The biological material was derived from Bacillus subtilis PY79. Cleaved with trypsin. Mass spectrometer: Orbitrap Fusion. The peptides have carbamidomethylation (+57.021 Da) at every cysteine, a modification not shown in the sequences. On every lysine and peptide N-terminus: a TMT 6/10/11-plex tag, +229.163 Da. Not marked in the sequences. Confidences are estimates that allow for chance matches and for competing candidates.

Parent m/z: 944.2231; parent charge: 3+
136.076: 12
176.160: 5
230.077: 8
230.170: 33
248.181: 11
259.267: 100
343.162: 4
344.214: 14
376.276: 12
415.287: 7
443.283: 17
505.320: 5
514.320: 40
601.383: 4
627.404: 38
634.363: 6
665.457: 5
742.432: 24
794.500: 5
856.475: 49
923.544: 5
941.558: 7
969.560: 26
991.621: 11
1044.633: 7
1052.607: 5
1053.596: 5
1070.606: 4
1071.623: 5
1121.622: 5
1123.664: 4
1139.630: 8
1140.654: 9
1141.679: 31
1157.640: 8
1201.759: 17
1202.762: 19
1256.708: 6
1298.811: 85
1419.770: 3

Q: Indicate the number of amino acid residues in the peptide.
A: A total of 19 residues.

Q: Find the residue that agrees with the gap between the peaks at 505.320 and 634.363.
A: Difference 129.043, in line with glutamate (E) (residue mass 129.043).

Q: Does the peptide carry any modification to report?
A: Yes, specifically deamidation on N5.

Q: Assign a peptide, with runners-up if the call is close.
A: NVALN[Deamidated]NLTSVYIPPIKEEK
Confidence in the match: probable

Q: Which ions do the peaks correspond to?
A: Y immonium at 136.076, internal N[Deamidated]N at 230.077, cleaved tag at 230.170, internal LN[Deamidated]N at 343.162, b1 at 344.214, y1 at 376.276, a2 at 415.287, b2 at 443.283, y2 at 505.320, b3 at 514.320, y6^2 at 601.383, b4 at 627.404, y3 at 634.363, internal PPIK at 665.457, b5 at 742.432, internal PPIKE at 794.500, b6 at 856.475, internal PPIKEE at 923.544, a7 at 941.558, b7 at 969.560, y4 at 991.621, b8 at 1070.606, b9-H2O at 1139.630, b9 at 1157.640, y6 at 1201.759, y6 isotope at 1202.762, b10 at 1256.708, y7 at 1298.811, b11 at 1419.770